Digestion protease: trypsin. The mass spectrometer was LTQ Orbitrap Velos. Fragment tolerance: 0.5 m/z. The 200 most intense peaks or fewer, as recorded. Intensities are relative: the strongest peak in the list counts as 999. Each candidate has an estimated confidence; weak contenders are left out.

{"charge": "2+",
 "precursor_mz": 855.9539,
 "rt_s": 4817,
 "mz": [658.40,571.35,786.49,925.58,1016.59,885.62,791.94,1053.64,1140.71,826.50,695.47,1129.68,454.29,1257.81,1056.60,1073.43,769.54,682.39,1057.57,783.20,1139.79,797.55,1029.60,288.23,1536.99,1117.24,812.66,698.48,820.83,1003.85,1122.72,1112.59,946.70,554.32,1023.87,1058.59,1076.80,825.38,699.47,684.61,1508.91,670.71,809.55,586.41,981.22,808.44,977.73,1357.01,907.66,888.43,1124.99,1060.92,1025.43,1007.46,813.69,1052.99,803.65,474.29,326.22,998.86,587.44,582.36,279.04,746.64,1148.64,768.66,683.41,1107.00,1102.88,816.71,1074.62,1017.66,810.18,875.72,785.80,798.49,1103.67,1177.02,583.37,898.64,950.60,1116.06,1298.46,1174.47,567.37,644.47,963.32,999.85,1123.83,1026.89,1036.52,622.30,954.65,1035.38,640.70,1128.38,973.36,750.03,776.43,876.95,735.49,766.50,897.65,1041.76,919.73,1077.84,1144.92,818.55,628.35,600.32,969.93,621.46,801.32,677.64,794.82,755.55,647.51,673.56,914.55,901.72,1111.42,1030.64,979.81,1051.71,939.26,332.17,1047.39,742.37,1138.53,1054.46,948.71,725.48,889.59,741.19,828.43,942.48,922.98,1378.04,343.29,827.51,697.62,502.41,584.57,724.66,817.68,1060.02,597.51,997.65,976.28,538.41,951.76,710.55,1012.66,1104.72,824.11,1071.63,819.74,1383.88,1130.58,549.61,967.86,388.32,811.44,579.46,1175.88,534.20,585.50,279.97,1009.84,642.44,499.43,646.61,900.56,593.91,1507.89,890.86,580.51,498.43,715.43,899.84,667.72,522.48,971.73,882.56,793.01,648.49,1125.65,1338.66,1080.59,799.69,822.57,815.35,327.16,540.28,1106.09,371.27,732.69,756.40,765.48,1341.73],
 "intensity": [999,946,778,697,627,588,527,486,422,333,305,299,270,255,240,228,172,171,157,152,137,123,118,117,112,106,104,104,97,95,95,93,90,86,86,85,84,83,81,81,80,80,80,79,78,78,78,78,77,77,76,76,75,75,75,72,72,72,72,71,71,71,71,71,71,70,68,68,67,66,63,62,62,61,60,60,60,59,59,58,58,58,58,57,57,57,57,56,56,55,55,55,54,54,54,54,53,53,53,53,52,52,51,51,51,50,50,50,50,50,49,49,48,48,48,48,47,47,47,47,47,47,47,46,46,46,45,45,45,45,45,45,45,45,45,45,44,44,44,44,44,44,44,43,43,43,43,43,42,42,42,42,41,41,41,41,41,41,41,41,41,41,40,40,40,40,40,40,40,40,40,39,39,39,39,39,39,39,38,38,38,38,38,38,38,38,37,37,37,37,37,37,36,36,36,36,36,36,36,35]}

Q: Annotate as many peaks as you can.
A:
  288.23 y2
  474.29 y3
  571.35 y4
  658.40 y5
  786.49 y6
  885.62 y7
  1016.59 y8
  1129.68 y9
  1257.81 y10
  791.94 y13^2
  454.29 b5
  582.36 b6
  695.47 b7
  826.50 b8
  925.58 b9
  1053.64 b10
  1140.71 b11
  1536.99 b14
  769.54 y6-NH3
  783.20 y13-H2O^2
  808.44 b8-H2O
  1122.72 b11-H2O
  1508.91 a14
  554.32 a6 or y4-NH3
  1112.59 y9-NH3 or a11
  1017.66 y8 isotope
  1054.46 b10 isotope
  1123.83 b11-H2O isotope
  1130.58 y9 isotope

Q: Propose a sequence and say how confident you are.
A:
- GAPEVQLMVQSPWLR, 0.99

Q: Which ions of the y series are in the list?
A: y2, y3, y4, y5, y6, y7, y8, y9, y10 and y13.